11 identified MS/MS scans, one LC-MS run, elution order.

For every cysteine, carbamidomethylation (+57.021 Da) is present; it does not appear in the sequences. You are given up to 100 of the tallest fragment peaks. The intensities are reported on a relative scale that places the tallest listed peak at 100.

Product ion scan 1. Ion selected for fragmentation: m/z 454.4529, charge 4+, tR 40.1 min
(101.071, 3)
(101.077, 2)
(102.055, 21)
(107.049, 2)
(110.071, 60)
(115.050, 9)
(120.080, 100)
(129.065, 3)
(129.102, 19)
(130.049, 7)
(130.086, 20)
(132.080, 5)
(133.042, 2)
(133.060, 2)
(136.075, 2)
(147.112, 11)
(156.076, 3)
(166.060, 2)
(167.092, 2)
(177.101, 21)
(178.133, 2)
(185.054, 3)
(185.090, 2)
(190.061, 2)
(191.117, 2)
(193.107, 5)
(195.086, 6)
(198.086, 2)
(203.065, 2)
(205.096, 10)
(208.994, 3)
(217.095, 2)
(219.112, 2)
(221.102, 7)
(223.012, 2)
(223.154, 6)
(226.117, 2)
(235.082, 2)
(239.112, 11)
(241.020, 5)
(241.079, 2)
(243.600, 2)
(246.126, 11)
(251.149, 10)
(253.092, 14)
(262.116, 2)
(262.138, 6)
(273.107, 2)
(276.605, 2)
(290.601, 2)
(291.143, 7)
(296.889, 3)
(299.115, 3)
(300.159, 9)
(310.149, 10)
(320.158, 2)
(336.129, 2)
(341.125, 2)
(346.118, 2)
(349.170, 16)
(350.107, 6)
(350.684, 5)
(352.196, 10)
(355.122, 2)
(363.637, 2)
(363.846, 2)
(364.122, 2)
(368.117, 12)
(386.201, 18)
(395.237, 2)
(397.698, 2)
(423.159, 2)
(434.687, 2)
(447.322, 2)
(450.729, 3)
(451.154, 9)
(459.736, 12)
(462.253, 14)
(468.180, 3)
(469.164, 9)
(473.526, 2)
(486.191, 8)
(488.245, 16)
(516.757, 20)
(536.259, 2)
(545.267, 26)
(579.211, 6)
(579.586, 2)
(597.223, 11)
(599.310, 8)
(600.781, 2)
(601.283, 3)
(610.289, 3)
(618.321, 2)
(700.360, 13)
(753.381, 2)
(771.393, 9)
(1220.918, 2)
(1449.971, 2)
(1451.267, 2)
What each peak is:
m/z 147.112: y1 +K
m/z 262.138: y2 +D
m/z 349.170: y3 +S
m/z 462.253: y4 +L
m/z 599.310: y5 +H
m/z 300.159: y5++
m/z 700.360: y6 +T
m/z 350.684: y6++
m/z 771.393: y7 +A
m/z 386.201: y7++
m/z 459.736: y8++ +F
m/z 488.245: y9++ +G
m/z 516.757: y10++ +G
m/z 545.267: y11++ +G
m/z 363.846: y11+++
m/z 368.117: b3 +DDH
m/z 469.164: b4 +T
m/z 597.223: b5 +Q
m/z 299.115: b5++
m/z 363.637: b6++ +E
m/z 129.102: y1-H2O
m/z 130.086: y1-NH3
m/z 753.381: y7-H2O
m/z 450.729: y8-H2O++
m/z 536.259: y11-H2O++
m/z 600.781: y12-H2O++
m/z 350.107: b3-H2O
m/z 451.154: b4-H2O
m/z 579.211: b5-H2O
m/z 290.601: b5-NH3++
m/z 355.122: b6-NH3++
m/z 203.065: a2
m/z 115.050: internal GG
m/z 177.101: internal GF-CO
m/z 191.117: internal FA-CO
m/z 205.096: internal GF
m/z 219.112: internal FA
m/z 221.102: internal HT-H2O
m/z 223.154: internal HL-CO
m/z 239.112: internal HT
m/z 251.149: internal HL
m/z 253.092: internal DH
m/z 262.116: internal GGF
m/z 310.149: internal ATH
m/z 320.158: internal FAT
m/z 352.196: internal THL
m/z 101.071: immonium Q
m/z 102.055: immonium E
m/z 110.071: immonium H
m/z 120.080: immonium F
First choice: DDHTQEGGGFATHLSDK 0.98
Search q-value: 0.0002
From protein: Bm10549 (Bm10549, A0A0K0INM4)

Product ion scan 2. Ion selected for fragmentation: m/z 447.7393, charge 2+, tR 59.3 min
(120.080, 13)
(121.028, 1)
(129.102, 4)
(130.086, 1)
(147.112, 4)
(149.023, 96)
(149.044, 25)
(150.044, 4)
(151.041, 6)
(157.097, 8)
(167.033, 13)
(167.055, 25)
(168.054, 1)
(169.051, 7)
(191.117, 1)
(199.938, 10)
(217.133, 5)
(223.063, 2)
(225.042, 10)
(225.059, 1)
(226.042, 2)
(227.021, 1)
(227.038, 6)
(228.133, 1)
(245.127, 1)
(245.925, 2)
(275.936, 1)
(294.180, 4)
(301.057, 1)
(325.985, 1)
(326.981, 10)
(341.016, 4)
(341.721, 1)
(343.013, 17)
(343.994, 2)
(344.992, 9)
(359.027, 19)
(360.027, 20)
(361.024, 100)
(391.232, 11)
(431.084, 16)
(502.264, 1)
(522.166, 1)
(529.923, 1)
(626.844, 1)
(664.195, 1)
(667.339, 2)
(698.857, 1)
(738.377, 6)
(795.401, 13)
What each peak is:
m/z 147.112: y1 +K
m/z 294.180: y2 +F
m/z 391.232: y3 +P
m/z 667.339: y5 +FE
m/z 738.377: y6 +A
m/z 795.401: y7 +G
m/z 157.097: b2 +VG
m/z 228.133: b3 +A
m/z 130.086: y1-NH3
m/z 502.264: y4-H2O
m/z 129.102: a2
m/z 120.080: immonium F
First choice: VGAFEPFK 0.90
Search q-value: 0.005

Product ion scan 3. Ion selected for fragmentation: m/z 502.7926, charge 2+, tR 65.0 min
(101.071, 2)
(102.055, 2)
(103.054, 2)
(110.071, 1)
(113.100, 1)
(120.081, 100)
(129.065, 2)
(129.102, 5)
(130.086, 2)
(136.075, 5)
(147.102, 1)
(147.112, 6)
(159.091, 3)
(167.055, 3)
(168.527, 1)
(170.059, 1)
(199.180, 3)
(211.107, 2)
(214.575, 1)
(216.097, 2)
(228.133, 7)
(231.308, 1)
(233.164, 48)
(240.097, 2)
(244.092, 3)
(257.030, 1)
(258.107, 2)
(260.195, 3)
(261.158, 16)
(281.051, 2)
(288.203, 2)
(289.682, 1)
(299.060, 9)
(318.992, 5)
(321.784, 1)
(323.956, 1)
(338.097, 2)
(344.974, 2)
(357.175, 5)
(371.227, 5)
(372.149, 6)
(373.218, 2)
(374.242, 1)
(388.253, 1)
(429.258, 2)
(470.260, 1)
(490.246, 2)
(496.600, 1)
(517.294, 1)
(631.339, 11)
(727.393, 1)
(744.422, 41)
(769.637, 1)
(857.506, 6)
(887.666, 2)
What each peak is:
m/z 147.112: y1 +K
m/z 260.195: y2 +L
m/z 388.253: y3 +Q
m/z 517.294: y4 +E
m/z 631.339: y5 +N
m/z 744.422: y6 +L
m/z 857.506: y7 +L
m/z 429.258: y7++
m/z 261.158: b2 +FL
m/z 374.242: b3 +L
m/z 129.102: y1-H2O
m/z 130.086: y1-NH3
m/z 371.227: y3-NH3
m/z 727.393: y6-NH3
m/z 233.164: a2
m/z 216.097: internal NE-CO
m/z 228.133: internal LN
m/z 240.097: internal EQ-H2O
m/z 244.092: internal NE
m/z 258.107: internal EQ
m/z 357.175: internal LNE
m/z 372.149: internal NEQ
m/z 470.260: internal LLNE
m/z 101.071: immonium Q
m/z 102.055: immonium E
m/z 120.081: immonium F
First choice: FLLNEQLK 0.99
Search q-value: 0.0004
From protein: Lon protease homolog, mitochondrial (Bma-lonp-1, A0A0K0IZJ4)

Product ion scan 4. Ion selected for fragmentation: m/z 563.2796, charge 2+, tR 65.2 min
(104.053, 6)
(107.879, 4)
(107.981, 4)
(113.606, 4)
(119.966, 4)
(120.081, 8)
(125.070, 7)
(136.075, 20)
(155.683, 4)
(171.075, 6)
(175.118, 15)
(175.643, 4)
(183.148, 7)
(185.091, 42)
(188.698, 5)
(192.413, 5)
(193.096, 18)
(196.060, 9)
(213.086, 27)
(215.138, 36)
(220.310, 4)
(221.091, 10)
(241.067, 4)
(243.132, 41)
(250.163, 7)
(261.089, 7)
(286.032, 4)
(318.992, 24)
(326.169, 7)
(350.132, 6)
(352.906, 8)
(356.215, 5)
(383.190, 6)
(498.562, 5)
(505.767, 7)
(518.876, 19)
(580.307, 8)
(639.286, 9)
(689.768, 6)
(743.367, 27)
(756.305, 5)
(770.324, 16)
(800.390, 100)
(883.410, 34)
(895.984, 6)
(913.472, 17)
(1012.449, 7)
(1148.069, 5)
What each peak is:
m/z 175.118: y1 +R
m/z 580.307: y4 +EYI
m/z 743.367: y5 +Y
m/z 800.390: y6 +G
m/z 913.472: y7 +I
m/z 505.767: y8++ +P
m/z 213.086: b2 +DP
m/z 326.169: b3 +I
m/z 383.190: b4 +G
m/z 185.091: a2
m/z 193.096: internal GY-CO
m/z 221.091: internal GY
m/z 350.132: internal GYE
m/z 136.075: immonium Y
First choice: DPIGYEYIR 0.90
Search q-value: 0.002
From protein: PAZ domain containing protein (Bm4557, A0A7I4KHG5)

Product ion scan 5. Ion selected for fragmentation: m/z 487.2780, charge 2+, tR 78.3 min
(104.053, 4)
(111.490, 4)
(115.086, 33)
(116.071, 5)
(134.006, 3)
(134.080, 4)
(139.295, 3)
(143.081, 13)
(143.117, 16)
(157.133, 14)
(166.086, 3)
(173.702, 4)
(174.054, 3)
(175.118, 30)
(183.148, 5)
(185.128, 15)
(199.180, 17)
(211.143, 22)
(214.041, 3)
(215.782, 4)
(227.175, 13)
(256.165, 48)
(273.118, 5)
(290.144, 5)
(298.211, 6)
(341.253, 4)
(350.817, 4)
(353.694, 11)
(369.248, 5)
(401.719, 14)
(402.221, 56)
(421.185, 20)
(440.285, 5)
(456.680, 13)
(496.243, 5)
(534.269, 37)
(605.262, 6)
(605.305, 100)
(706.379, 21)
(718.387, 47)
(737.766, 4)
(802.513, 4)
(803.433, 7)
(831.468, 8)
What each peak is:
m/z 175.118: y1 +R
m/z 290.144: y2 +D
m/z 421.185: y3 +M
m/z 534.269: y4 +L
m/z 605.305: y5 +A
m/z 718.387: y6 +L
m/z 831.468: y7 +L
m/z 143.081: b2 +AA
m/z 256.165: b3 +L
m/z 369.248: b4 +L
m/z 440.285: b5 +A
m/z 273.118: y2-NH3
m/z 115.086: a2
m/z 341.253: a4
m/z 157.133: internal AL-CO
m/z 185.128: internal AL
m/z 199.180: internal LL-CO
m/z 227.175: internal LL
m/z 298.211: internal ALL
m/z 104.053: immonium M
First choice: AALLALMDR 0.99
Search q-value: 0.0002
From protein: acetyl-CoA C-acyltransferase (Bm1745, A0A0H5SPD2)

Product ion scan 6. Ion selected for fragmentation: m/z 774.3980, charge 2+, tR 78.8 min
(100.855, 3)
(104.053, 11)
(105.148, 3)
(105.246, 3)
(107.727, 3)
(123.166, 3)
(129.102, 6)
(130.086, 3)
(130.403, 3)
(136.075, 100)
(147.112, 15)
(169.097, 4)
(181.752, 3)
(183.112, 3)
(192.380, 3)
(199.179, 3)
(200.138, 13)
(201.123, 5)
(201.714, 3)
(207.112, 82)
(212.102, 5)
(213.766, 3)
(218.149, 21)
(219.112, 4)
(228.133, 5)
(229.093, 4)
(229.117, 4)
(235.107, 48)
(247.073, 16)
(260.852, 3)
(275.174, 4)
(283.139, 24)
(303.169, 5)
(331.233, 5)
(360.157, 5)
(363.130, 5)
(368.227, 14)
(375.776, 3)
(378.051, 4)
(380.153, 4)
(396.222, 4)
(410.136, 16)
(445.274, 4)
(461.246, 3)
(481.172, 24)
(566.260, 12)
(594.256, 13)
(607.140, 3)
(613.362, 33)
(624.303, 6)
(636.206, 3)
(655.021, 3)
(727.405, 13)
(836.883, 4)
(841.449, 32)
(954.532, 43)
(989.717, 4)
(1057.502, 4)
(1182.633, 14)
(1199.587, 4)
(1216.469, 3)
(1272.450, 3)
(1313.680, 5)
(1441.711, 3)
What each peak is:
m/z 147.112: y1 +K
m/z 218.149: y2 +A
m/z 331.233: y3 +I
m/z 445.274: y4 +N
m/z 613.362: y6 +PA
m/z 727.405: y7 +N
m/z 841.449: y8 +N
m/z 954.532: y9 +I
m/z 1182.633: y11 +DI
m/z 1313.680: y12 +M
m/z 235.107: b2 +AY
m/z 481.172: b4 +MD
m/z 594.256: b5 +I
m/z 129.102: y1-H2O
m/z 130.086: y1-NH3
m/z 200.138: y2-H2O
m/z 201.123: y2-NH3
m/z 207.112: a2
m/z 566.260: a5
m/z 169.097: internal PA
m/z 212.102: internal NP
m/z 228.133: internal IN
m/z 229.093: internal NN
m/z 229.117: internal DI
m/z 247.073: internal MD
m/z 283.139: internal NPA
m/z 360.157: internal MDI
m/z 396.222: internal PANI
m/z 410.136: internal YMD
m/z 104.053: immonium M
m/z 136.075: immonium Y
First choice: AYMDIINNPANIAK 0.99
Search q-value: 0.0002
From protein: TPR_REGION domain-containing protein (Bma-hip-1, A0A4E9F4S3)

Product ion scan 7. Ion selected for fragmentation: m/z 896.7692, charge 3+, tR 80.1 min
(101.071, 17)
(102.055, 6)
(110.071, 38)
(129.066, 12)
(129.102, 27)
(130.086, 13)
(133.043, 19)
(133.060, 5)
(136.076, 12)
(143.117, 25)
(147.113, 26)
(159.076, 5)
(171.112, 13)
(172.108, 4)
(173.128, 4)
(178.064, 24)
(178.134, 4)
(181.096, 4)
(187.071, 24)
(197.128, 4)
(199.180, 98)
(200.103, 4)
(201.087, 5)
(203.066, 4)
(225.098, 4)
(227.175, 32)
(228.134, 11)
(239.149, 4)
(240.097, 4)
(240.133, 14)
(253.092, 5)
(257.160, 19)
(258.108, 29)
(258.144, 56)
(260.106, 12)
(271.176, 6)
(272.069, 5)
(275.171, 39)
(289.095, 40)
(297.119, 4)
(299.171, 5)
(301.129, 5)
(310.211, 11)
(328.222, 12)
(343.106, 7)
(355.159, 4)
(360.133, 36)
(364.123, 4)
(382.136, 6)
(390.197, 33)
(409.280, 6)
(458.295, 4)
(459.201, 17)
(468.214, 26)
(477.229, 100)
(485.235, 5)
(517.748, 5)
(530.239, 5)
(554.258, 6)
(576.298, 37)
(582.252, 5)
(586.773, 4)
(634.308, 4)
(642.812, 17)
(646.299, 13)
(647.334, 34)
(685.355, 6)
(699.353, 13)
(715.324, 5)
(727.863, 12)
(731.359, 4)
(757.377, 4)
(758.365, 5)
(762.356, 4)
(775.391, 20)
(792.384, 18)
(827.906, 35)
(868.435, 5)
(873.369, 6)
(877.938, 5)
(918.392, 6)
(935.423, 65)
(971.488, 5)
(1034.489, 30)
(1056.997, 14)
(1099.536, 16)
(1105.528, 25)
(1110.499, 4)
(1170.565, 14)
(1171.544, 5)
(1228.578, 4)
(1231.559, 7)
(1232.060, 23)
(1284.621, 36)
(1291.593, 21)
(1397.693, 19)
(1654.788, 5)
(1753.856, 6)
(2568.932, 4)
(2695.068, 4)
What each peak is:
m/z 147.113: y1 +K
m/z 275.171: y2 +Q
m/z 390.197: y3 +D
m/z 477.229: y4 +S
m/z 576.298: y5 +V
m/z 647.334: y6 +A
m/z 775.391: y7 +Q
m/z 935.423: y8 +C
m/z 468.214: y8++
m/z 1034.489: y9 +V
m/z 517.748: y9++
m/z 1105.528: y10 +A
m/z 1291.593: y12 +GE
m/z 646.299: y12++
m/z 731.359: y14++ +GI
m/z 1231.559: y23++
m/z 227.175: b2 +II
m/z 328.222: b3 +T
m/z 971.488: b8
m/z 1099.536: b9 +Q
m/z 1170.565: b10 +A
m/z 1284.621: b12 +GG
m/z 642.812: b12++
m/z 1397.693: b13 +I
m/z 699.353: b13++
m/z 727.863: b14++ +G
m/z 792.384: b15++ +E
m/z 1654.788: b16 +A
m/z 827.906: b16++
m/z 1753.856: b17 +V
m/z 1056.997: b20++ +CQA
m/z 129.102: y1-H2O
m/z 130.086: y1-NH3
m/z 257.160: y2-H2O
m/z 258.144: y2-NH3
m/z 757.377: y7-H2O
m/z 758.365: y7-NH3
m/z 918.392: y8-NH3
m/z 310.211: b3-H2O
m/z 409.280: b4-H2O
m/z 868.435: b17-H2O++
m/z 199.180: a2
m/z 129.066: internal AG
m/z 143.117: internal GI-CO
m/z 159.076: internal GE-CO
m/z 171.112: internal GI
m/z 172.108: internal QA-CO
m/z 187.071: internal GE
m/z 200.103: internal QA
m/z 201.087: internal EA
m/z 203.066: internal SD
m/z 225.098: internal DH-CO
m/z 228.134: internal GGI
m/z 240.097: internal GEA-H2O
m/z 253.092: internal DH
m/z 258.108: internal GEA
m/z 260.106: internal VC
m/z 289.095: internal CQ
m/z 299.171: internal QAV
m/z 301.129: internal HY
m/z 360.133: internal CQA
m/z 364.123: internal EDH-H2O
m/z 382.136: internal EDH
m/z 459.201: internal AVCQ
m/z 101.071: immonium Q
m/z 102.055: immonium E
m/z 110.071: immonium H
m/z 133.043: immonium C(cam)
m/z 136.076: immonium Y
First choice: IITVEDHYQAGGIGEAVCQAVSDQK 0.99
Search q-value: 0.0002
From protein: Transketolase (bma-tkt-1, A0A0K0IYT1)

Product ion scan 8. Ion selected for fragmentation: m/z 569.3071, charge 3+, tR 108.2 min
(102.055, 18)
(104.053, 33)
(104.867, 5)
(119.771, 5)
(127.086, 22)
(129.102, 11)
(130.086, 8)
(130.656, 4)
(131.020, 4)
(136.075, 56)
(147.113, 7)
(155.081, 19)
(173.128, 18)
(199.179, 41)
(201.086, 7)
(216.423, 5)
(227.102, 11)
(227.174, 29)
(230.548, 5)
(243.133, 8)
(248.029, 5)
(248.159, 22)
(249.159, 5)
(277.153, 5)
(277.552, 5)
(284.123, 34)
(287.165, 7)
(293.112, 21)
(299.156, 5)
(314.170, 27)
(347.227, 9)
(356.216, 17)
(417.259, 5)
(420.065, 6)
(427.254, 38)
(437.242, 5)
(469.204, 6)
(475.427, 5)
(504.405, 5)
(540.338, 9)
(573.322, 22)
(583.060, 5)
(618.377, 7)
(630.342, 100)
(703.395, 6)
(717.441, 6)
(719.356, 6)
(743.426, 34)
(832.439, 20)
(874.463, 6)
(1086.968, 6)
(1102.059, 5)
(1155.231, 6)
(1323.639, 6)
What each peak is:
m/z 147.113: y1 +K
m/z 248.159: y2 +T
m/z 347.227: y3 +V
m/z 573.322: y5 +PE
m/z 287.165: y5++
m/z 630.342: y6 +G
m/z 743.426: y7 +L
m/z 874.463: y8 +M
m/z 227.174: b2 +II
m/z 356.216: b3 +E
m/z 427.254: b4 +A
m/z 540.338: b5 +I
m/z 703.395: b6 +Y
m/z 832.439: b7 +E
m/z 129.102: y1-H2O
m/z 130.086: y1-NH3
m/z 199.179: a2
m/z 127.086: internal GP-CO
m/z 155.081: internal GP
m/z 201.086: internal EA
m/z 227.102: internal PE
m/z 243.133: internal IE
m/z 249.159: internal IY-CO
m/z 277.153: internal IY
m/z 284.123: internal GPE
m/z 293.112: internal YE
m/z 314.170: internal IEA
m/z 102.055: immonium E
m/z 104.053: immonium M
m/z 136.075: immonium Y
First choice: IIEAIYEMLGPEVTK 0.99
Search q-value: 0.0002
From protein: BMA-NCS-2, isoform a (bma-ncs-2, A0A0K0J9L6)

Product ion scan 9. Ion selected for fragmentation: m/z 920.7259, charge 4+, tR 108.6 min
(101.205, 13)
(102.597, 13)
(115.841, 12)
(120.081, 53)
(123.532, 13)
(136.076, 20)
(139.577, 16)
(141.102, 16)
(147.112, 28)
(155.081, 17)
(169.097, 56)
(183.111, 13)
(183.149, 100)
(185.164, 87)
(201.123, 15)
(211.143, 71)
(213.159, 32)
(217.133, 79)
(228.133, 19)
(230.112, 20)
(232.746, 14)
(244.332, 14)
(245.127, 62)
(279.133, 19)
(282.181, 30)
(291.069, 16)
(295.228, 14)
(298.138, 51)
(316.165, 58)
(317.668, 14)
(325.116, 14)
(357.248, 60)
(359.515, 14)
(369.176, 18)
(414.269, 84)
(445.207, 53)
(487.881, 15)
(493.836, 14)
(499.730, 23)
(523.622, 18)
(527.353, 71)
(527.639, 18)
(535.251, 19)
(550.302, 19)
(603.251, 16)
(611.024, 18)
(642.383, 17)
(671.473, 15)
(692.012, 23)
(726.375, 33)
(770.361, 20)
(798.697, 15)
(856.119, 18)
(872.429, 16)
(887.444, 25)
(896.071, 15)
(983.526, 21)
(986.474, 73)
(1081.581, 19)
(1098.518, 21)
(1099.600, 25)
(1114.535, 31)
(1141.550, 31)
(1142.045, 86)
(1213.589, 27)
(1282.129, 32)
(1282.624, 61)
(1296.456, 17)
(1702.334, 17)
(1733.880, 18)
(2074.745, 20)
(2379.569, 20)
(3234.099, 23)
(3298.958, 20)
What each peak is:
m/z 147.112: y1 +K
m/z 357.248: y3 +PL
m/z 414.269: y4 +G
m/z 527.353: y5 +L
m/z 642.383: y6 +D
m/z 872.429: y8 +DD
m/z 986.474: y9 +N
m/z 1114.535: y10 +Q
m/z 1213.589: y11 +V
m/z 1141.550: y22++
m/z 1282.129: y25++ +PIA
m/z 213.159: b2 +IV
m/z 282.181: b3-H2O
m/z 1099.600: b11-H2O
m/z 185.164: a2
m/z 298.138: internal AEP
m/z 316.165: internal APF
m/z 369.176: internal AEPA
m/z 445.207: internal PFAE
m/z 120.081: immonium F
m/z 1282.624: y25++ M+1
First choice: IVSSSTQLTTVPIAPFAEPAEANAAVQNDDDLGPLK 0.90
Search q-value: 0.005
From protein: ATP-dependent 6-phosphofructokinase (Bm8557, A0A0H5S2N9)

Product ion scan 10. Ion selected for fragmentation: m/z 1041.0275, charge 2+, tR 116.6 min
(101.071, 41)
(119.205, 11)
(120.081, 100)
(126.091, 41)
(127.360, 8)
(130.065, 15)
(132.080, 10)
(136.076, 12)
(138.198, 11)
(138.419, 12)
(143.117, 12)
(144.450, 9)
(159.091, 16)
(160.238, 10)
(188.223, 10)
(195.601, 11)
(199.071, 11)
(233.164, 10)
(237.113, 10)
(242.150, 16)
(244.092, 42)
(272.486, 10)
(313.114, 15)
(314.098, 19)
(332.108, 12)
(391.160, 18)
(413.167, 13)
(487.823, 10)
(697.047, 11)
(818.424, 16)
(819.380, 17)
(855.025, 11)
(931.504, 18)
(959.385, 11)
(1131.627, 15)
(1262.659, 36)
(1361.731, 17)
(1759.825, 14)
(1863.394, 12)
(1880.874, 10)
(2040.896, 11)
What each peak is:
m/z 818.424: y7
m/z 931.504: y8 +L
m/z 1131.627: y10 +SL
m/z 1262.659: y11 +M
m/z 1361.731: y12 +V
m/z 819.380: b7
m/z 233.164: a2
m/z 314.098: internal DSE-H2O
m/z 332.108: internal DSE
m/z 391.160: internal FQD
m/z 101.071: immonium Q
m/z 120.081: immonium F
First choice: IFQDSEVMSLLQDESVLK 0.90
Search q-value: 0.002
From protein: TPR_REGION domain-containing protein (Bma-hip-1, A0A4E9F4S3)

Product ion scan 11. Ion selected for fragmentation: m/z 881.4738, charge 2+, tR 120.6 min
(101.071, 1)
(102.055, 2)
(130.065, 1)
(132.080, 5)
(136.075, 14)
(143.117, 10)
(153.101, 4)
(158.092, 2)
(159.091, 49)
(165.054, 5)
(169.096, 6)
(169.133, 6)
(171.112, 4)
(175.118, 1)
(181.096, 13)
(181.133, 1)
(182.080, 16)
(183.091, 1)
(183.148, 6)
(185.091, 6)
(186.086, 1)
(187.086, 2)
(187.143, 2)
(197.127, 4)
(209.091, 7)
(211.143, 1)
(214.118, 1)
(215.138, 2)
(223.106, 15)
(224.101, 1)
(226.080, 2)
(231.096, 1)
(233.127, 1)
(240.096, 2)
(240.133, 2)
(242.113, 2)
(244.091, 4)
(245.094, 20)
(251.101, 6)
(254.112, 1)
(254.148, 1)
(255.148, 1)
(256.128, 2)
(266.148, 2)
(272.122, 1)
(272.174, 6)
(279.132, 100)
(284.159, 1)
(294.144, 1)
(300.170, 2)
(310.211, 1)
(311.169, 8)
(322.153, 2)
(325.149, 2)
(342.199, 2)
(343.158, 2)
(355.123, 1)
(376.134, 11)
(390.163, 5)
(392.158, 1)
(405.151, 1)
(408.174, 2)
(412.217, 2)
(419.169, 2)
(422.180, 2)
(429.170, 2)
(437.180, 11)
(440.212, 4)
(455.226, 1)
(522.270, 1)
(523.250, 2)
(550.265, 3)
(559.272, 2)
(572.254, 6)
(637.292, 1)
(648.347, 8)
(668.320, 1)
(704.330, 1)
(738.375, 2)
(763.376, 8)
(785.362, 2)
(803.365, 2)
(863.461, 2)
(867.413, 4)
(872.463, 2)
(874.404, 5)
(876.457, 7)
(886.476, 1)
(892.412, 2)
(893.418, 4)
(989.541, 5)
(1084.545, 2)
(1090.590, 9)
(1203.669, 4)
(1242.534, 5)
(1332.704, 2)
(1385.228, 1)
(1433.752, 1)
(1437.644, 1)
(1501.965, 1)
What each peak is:
m/z 175.118: y1 +R
m/z 422.180: y3 +CS
m/z 648.347: y5 +IL
m/z 763.376: y6 +D
m/z 876.457: y7 +I
m/z 989.541: y8 +L
m/z 1090.590: y9 +T
m/z 1203.669: y10 +I
m/z 1332.704: y11 +E
m/z 1433.752: y12 +T
m/z 171.112: b2 +GL
m/z 559.272: b6
m/z 886.476: b9 +ITL
m/z 158.092: y1-NH3
m/z 405.151: y3-NH3
m/z 153.101: b2-H2O
m/z 311.169: b4-H2O
m/z 412.217: b5-H2O
m/z 143.117: a2
m/z 872.463: precursor-H2O++
m/z 102.055: immonium E
First choice: GLGTTEITLIDILCSR 0.99
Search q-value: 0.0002

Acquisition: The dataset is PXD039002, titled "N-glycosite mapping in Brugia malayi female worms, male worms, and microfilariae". This one is from Brugia malayi. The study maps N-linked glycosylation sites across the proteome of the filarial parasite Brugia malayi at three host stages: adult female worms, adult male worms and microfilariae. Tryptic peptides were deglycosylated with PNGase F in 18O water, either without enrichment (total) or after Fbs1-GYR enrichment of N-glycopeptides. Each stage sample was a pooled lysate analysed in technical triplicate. Conditions of this sample: material: whole worms; time: adult female; treatment: PNGase F deglycosylation in 18O water; extract: total tryptic peptides (no enrichment). For digestion, trypsin was used. Spectra were recorded on Q Exactive using HCD fragmentation.